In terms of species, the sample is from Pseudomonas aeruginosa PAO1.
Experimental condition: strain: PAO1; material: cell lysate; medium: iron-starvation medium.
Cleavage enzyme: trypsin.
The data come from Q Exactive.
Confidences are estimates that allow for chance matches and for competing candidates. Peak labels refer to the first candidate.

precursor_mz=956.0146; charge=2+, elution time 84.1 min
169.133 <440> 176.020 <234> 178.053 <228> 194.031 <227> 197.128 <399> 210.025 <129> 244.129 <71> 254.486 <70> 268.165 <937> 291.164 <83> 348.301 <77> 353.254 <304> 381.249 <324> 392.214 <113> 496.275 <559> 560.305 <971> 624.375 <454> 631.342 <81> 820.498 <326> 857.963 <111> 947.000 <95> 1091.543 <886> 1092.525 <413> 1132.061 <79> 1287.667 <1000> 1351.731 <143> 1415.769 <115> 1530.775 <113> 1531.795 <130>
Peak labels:
169.13  a2
197.13  b2
244.13  internal DK
268.17  b3
291.16  y3
353.25  a4
381.25  b4
392.21  y4
496.28  b5
560.31  y6
624.38  b6
631.34  y7
820.50  b8
857.96  y17++
947.00  precursor-H2O++
1091.54  y11
1287.67  y13
1351.73  b13
1415.77  y14
1530.78  y15
Shortlist:
1. PVAIDKPVPDFTAPATSGK	very strong, 99%
Chemical formula: C87H139N21O27; Error: -0.1 ppm; Backbone bonds with an ion: 10 of 18; From protein: thioredoxin-dependent peroxiredoxin (bcp, Q9I4W5); Position in protein: 2-20; Organism: Pseudomonas aeruginosa; Observed mass: 1910.015 Da; Order not fixed by the main ion series: P1-V2, P7-V8, P9-T12, P14-A15, S17-K19